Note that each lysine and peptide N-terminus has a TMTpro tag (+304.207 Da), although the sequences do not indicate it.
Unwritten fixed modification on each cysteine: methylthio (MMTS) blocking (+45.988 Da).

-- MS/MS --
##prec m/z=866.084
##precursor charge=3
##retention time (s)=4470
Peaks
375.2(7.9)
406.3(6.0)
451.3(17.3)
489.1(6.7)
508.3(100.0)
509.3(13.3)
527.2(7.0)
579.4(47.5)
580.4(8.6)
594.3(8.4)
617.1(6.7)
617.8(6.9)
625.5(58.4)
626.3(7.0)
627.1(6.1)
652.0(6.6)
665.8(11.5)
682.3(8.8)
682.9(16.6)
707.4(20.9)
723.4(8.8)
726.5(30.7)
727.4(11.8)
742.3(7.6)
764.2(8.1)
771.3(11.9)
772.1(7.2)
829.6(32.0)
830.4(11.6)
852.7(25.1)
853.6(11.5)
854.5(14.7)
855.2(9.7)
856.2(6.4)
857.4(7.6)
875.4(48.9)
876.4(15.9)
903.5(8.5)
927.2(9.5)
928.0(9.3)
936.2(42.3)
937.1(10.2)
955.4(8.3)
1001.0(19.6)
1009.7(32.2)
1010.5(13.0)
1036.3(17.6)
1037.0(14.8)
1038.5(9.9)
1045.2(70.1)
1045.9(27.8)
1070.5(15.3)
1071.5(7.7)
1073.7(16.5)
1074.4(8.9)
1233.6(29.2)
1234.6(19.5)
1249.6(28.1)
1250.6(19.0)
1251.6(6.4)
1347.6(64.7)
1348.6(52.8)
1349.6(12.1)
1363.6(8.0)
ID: TSTIM[Oxidation]TDYNPNYCFAGK
Confidence: confident, 99%
PTMs: oxidation on M5; Molecular formula: C101[13C]14H176N22[15N]4O35S3; Calculated monoisotopic mass: 2595.2305 Da; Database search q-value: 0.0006; Source protein: ALK tyrosine kinase receptor (ALK, Q9UM73); Position in protein: 1085-1101; Protein's organism: Homo sapiens
Peak labels:
406.3  b1
451.3  y1
508.3  y2
509.3  y2 isotope
579.4  y3
580.4  y3 isotope
594.3  b3
625.5  y8^2
682.3  y9^2
707.4  b4
726.5  y4
727.4  y4 isotope
764.2  y10^2
854.5  b5
857.4  y5-H2O
875.4  y5
876.4  y5 isotope
936.2  b13^2
955.4  b6
1009.7  b14^2
1038.5  y6
1045.2  b15^2
1070.5  b7
1071.5  b7 isotope
1073.7  b16^2
1233.6  b8
1234.6  b8 isotope
1249.6  y8
1250.6  y8 isotope
1347.6  b9
1348.6  b9 isotope
1363.6  y9

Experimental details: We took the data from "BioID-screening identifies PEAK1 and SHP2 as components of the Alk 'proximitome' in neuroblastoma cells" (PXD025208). Origin (species): Homo sapiens. Experimental condition: strain: neuroblastoma cell line expressing inducible ALK-BirA*; material: cells; extract: streptavidin pull-down of biotinylated proteins. Protease for the digest: trypsin. The fragmentation method was CID, and the measurements were made on Orbitrap Fusion Lumos. The fragment scans are low resolution (about ±0.5 m/z).